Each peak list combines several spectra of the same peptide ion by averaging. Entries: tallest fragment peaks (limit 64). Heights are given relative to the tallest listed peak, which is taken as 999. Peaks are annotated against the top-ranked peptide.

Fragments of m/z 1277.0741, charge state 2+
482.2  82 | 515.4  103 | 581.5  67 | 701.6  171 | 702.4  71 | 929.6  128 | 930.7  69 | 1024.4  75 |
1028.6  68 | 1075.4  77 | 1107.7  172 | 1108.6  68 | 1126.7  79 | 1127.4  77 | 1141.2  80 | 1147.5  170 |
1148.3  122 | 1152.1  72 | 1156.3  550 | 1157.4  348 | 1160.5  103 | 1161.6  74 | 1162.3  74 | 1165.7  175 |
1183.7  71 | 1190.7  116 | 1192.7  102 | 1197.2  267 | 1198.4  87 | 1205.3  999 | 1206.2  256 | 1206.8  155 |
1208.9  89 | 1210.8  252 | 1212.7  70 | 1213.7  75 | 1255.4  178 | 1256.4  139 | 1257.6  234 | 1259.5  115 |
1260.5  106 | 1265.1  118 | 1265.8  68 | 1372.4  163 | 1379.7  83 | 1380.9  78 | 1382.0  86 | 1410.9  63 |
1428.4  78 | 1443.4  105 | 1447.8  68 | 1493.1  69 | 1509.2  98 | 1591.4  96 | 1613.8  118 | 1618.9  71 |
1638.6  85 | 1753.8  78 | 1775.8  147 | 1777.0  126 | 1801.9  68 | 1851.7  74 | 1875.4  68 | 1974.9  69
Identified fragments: 515.4 = y4, 701.6 = y6, 929.6 = y8, 1028.6 = y9, 1165.7 = y10, 1379.7 = y12, 1205.3 = y20++, 1156.3 = b9-H2O, 1141.2 = b20-H3PO4++, 702.4 = y6 M+1, 930.7 = y8 M+1, 1157.4 = b9-H2O M+1, 1380.9 = y12 M+1
Match: [+28.0313]-N[+0.9840]PIEVS[+79.9663]S[+79.9663]EEDVHVIDADNLIK[+28.0313]
Conf.: 0.55
Could also be: [+28.0313]-NPIEVS[+79.9663]S[+79.9663]EEDVHVIDADN[+0.9840]LIK[+28.0313] (0.40)

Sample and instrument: This one is from Arabidopsis thaliana. Fragmentation = CID. Low-resolution MS/MS; allow 0.5 m/z on fragment masses.